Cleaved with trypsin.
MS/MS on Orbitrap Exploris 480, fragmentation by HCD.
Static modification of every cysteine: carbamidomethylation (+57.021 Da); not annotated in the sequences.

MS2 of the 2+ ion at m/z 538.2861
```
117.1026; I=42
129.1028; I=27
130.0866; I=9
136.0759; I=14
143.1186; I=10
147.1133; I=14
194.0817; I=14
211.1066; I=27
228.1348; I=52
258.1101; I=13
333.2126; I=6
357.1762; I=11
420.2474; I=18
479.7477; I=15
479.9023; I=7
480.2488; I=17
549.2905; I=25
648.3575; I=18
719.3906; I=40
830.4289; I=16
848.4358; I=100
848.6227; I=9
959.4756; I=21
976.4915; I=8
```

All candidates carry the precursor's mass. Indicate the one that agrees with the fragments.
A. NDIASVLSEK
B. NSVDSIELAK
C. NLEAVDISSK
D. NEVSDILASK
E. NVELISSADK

Candidate C. The b and y ion matches total 1 for A, 1 for B, 7 for C, 1 for D and 1 for E.

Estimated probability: 99%
Assignments:
m/z 129.1028: y1-H2O
m/z 130.0866: y1-NH3
m/z 147.1133: y1
m/z 211.1066: b2-NH3
m/z 228.1348: b2
m/z 357.1762: b3
m/z 549.2905: y5
m/z 648.3575: y6
m/z 719.3906: y7
m/z 830.4289: y8-H2O
m/z 848.4358: y8